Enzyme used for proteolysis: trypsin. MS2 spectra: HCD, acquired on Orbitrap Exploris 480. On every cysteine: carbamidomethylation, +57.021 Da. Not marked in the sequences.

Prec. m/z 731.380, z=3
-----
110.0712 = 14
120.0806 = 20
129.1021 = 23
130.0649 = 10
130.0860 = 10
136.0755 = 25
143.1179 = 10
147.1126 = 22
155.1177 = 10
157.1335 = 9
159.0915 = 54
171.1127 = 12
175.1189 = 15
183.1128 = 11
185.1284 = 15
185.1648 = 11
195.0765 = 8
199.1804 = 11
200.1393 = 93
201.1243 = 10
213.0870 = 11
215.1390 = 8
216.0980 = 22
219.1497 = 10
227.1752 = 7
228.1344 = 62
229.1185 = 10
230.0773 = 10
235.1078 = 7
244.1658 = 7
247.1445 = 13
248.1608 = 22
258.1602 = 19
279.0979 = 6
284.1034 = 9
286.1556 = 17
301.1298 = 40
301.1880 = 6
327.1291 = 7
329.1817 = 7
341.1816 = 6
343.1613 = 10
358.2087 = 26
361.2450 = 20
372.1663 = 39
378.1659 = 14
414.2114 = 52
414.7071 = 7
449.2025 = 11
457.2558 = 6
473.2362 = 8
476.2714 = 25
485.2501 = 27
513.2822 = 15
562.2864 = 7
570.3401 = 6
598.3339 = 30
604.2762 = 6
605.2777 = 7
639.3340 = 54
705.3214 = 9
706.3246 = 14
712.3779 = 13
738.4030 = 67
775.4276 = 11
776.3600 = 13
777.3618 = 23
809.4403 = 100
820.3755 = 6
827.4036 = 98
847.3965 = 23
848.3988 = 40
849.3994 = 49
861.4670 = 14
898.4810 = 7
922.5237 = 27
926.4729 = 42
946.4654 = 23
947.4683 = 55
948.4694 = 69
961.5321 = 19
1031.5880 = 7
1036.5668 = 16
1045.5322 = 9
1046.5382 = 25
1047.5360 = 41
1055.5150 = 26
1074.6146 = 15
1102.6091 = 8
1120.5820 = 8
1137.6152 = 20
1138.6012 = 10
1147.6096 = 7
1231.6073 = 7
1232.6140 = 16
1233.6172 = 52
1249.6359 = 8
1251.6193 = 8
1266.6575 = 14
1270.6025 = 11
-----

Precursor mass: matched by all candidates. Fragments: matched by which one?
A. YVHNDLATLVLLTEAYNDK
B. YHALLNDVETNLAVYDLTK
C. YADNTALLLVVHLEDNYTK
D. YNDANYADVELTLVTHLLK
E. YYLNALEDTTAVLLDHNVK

B = YHALLNDVETNLAVYDLTK. Series b and y, matched ions: 1 for A, 20 for B, 3 for C, 1 for D and 2 for E.

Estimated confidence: high, 99%
Peak identities:
* 147.1126 = y1
* 248.1608 = y2
* 361.2450 = y3
* 476.2714 = y4
* 639.3340 = y5
* 738.4030 = y6
* 809.4403 = y7
* 922.5237 = y8
* 1036.5668 = y9
* 1137.6152 = y10
* 1266.6575 = y11
* 301.1298 = b2
* 372.1663 = b3
* 485.2501 = b4
* 598.3339 = b5
* 712.3779 = b6
* 827.4036 = b7
* 926.4729 = b8
* 1055.5150 = b9
* 1270.6025 = b11
* 129.1021 = y1-18
* 130.0860 = y1-17
* 1120.5820 = y10-17
* 1249.6359 = y11-17
* 457.2558 = a4
* 570.3401 = a5
* 898.4810 = a8
* 329.1817 = internal-TNL
* 343.1613 = internal-LND
* 378.1659 = internal-VYD
* 449.2025 = internal-AVYD
* 110.0712 = imm. H
* 136.0755 = imm. Y